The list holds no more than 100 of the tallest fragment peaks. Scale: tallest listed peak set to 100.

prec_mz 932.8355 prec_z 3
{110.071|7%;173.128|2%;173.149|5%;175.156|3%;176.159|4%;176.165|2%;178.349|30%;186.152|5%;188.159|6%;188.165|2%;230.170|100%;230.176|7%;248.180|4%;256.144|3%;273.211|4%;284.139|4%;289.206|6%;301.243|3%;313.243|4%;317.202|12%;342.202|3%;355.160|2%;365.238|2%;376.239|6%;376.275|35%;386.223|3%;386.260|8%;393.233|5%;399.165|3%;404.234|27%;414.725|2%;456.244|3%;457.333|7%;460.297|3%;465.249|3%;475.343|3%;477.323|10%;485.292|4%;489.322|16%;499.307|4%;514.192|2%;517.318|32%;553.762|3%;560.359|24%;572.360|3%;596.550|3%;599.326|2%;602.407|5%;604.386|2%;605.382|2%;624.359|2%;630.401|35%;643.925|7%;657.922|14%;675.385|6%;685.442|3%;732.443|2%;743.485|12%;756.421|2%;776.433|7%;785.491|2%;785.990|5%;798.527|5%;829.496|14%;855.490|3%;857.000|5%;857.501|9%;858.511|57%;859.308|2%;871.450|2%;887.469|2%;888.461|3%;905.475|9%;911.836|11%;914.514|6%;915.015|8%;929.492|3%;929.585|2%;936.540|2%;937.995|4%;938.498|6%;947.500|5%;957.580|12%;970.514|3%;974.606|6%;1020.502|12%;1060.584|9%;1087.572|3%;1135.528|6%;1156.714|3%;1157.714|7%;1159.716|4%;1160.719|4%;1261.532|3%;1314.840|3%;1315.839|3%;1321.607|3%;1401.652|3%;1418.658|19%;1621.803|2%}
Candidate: (tmt)-SSILLDVK(tmt)PWDDETDM(ox)TK(tmt) (prob. 99%)
Mods: a TMT 6/10/11-plex tag on the N-terminus, a TMT 6/10/11-plex tag on K8, oxidation on M16 and a TMT 6/10/11-plex tag on K18
Formula: C115[13C]12H205N24[15N]3O40S
Backbone bonds with an ion: 13 of 17
Residues the ladder does not order: P9-D11, E13-D15
Peak annotations: 230.170 intact tag, 858.511 b6, 376.275 y1, 630.401 b4, 517.318 b3, 404.234 b2, 560.359 y3-CH4SO, 1418.658 y10-CH4SO, 489.322 a3, 657.922 b8 2+, 743.485 b5, 957.580 b7, 317.202 b1, 1020.502 y7-CH4SO, 477.323 y2, 905.475 y6-CH4SO, 857.501 b11 2+ M+1, 915.015 b12 2+ M+1, 776.433 y5-CH4SO, 675.385 y4-CH4SO, 914.514 b12 2+, 1135.528 y8-CH4SO, 376.239 a2, 289.206 a1, 857.000 b11 2+, 602.407 a4, 499.307 b3-H2O, 572.360 int(DVK(tmt)), 460.297 y2-NH3, 386.223 b2-H2O, 1321.607 y9-CH4SO, 685.442 int(LDVK(tmt)), 342.202 int(LLD), 1315.839 b8 M+1, 1314.840 b8, 399.165 int(PWD), 970.514 b13-NH3 2+, 929.585 a7, 514.192 int(PWDD), 624.359 y3, 756.421 int(K(tmt)PWD)

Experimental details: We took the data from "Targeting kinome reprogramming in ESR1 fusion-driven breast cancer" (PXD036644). The study's record names Homo sapiens and Mus musculus. Sample conditions: material: patient-derived xenograft tumor; clinical group: ER-positive breast cancer; fraction: 05. Digestion was done with trypsin. Mass spectrometer: LTQ Orbitrap. Fragmentation method: HCD.